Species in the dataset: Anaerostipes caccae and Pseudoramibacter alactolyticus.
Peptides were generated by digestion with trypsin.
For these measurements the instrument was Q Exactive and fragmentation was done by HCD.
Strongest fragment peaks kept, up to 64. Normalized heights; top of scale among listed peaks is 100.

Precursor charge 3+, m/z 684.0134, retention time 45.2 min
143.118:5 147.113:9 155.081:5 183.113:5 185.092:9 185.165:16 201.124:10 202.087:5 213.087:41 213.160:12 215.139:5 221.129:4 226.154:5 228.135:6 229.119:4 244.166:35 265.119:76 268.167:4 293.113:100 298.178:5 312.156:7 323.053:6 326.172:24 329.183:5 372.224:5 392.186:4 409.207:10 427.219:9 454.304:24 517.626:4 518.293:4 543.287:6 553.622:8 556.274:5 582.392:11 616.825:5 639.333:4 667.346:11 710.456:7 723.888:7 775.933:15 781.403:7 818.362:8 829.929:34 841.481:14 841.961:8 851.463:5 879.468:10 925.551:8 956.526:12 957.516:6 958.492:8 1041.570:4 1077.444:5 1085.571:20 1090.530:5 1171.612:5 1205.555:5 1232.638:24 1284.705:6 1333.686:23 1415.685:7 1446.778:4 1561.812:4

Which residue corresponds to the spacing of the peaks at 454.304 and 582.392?
For a gap of 128.088, the match is lysine (K), with residue mass 128.095.

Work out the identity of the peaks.
147.113: y1
244.166: y2
454.304: y4
582.392: y5
710.456: y6
956.526: y8
1085.571: y9
543.287: y9++
1232.638: y10
616.825: y10++
1333.686: y11
667.346: y11++
1446.778: y12
723.888: y12++
1561.812: y13
781.403: y13++
829.929: y14++
553.622: y14+++
879.468: y15++
293.113: b2
392.186: b3
226.154: y2-H2O
265.119: a2
185.092: int PD-CO
201.124: int EV-CO
213.087: int PD
215.139: int IT
229.119: int EV
312.156: int VPD
326.172: int EVP
427.219: int PDIT

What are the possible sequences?
YEVPDITFEDMQKPLPK 99%